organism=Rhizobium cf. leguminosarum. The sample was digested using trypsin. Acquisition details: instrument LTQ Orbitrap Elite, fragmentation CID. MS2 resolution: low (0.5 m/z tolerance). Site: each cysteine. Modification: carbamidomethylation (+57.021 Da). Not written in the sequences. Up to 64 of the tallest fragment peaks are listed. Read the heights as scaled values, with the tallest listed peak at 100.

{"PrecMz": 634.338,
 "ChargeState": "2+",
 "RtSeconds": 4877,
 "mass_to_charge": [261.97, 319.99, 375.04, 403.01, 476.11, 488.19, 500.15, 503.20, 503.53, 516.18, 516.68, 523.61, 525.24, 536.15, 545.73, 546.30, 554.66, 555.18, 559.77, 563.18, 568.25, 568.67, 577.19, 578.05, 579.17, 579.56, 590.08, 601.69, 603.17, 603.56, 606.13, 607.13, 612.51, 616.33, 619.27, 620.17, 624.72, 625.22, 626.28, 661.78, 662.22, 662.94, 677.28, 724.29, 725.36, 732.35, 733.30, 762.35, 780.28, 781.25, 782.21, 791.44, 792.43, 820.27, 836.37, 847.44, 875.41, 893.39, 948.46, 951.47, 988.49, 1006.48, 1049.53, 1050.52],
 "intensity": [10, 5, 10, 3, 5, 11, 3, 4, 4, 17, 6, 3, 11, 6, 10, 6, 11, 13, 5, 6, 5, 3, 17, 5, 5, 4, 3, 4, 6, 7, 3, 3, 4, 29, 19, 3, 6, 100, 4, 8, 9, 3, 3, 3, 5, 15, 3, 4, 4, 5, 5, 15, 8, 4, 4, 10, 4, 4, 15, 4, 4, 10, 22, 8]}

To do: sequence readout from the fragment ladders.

Neutral precursor mass: 1266.661 Da, from m/z 634.338 at charge 2+.

Starting from water plus a proton (19.018), the y series reads from the C-terminus:
y2 261.97: +242.95 = a gap that fits D + K/Q, or E + N, or G + W, or R + S (order open)
y3 375.04: +113.07 = L/I
y4 488.19: +113.15 = L/I
y5 619.27: +131.08 = M
y6 732.35: +113.08 = L/I
y7 847.44: +115.09 = D
y8 948.46: +101.02 = T
y9 1049.53: +101.07 = T
The whole peptide (MH+) lies 218.14 above the last y ion, matching a gap that fits A + F, or A + M(+15.99), or M + S (order open)

The b series goes from the N-terminus, and its starting value is a proton (1.007):
b ion 319.99: +318.98 = a gap that fits R + Y (order open)
b ion 536.15: +216.16 = a gap that fits D + T, or E + S (order open)
b ion 780.28: +244.13 = a gap that fits D + E, or F + P, or L/I + M, or M(+15.99) + P (order open)
b ion 893.39: +113.11 = L/I
b ion 1006.48: +113.09 = L/I
Mass difference, last b ion to MH+ minus H2O: 243.18 = a gap that fits D + K/Q, or E + N, or G + W, or R + S (order open)

So far the sequence reads <218.14>TTDLMLL<242.95>, with masses in place of the unread parts. Leu and Ile weigh the same, so both are written L.

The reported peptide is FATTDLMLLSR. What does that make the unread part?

FA accounts for the 218.14 gap (calc. 218.106).
SR accounts for the 242.95 gap (calc. 243.133).
Total: 1266.664 Da calculated, 1266.661 Da from the precursor.

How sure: 99%
Matched peaks:
ion	m/z
y2	261.97
b3	319.99
y3	375.04
y4	488.19
y9-H2O 2+	516.18
y9 2+	525.24
b5	536.15
y5	619.27
y5 iso1	620.17
parent-H2O 2+	625.22
y6	732.35
y6 iso1	733.30
b7-H2O	762.35
b7	780.28
y7	847.44
b8-H2O	875.41
b8	893.39
y8	948.46
b9-H2O	988.49
b9	1006.48
y9	1049.53
y9 iso1	1050.52